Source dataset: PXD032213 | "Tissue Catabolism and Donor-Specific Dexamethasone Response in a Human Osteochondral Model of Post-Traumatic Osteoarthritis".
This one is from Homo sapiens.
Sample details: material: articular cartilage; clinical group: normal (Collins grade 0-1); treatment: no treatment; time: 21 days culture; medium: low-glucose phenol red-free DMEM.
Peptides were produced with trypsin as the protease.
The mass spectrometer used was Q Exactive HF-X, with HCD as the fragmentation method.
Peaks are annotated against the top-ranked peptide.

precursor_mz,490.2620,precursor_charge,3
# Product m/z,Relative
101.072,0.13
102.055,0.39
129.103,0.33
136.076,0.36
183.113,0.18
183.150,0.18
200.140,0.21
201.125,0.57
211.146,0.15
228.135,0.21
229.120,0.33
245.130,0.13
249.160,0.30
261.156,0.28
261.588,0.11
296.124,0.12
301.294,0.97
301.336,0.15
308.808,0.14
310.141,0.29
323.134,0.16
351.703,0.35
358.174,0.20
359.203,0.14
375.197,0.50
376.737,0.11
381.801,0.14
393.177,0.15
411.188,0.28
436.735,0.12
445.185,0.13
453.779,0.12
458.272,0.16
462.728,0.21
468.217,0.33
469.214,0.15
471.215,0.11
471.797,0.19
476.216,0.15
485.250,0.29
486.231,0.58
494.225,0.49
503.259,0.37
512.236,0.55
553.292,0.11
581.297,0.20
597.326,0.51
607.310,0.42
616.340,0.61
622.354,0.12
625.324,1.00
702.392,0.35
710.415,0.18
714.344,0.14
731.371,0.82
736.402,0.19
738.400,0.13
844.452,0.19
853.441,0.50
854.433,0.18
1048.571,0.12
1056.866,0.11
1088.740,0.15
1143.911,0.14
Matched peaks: 101.07 imm Q | 129.10 y1-H2O+ | 201.13 LD-CO internal | 229.12 LD internal | 261.16 y2+ | 310.14 b3+ | 358.17 y3-NH3+ | 375.20 y3+ | 393.18 b4-H2O+ | 411.19 b4+ | 485.25 y4-H2O+ | 486.23 y4-NH3+ | 494.23 b5-H2O+ | 503.26 y4+ | 512.24 b5+ | 597.33 a6+ | 607.31 b6-H2O+ | 616.34 y5+ | 625.32 b6+ | 714.34 y6-NH3+ | 731.37 y6+ | 738.40 b7+ | 844.45 y7+ | 853.44 b8+
Call: PPDTTLLDLQNNK 99%
Mods: none | Elemental formula: C63H105N17O23 | Precursor error: +4.9 ppm | Cleavages seen: 9 of 12 | Residues whose order the peaks leave open: P1-D3, N12-K13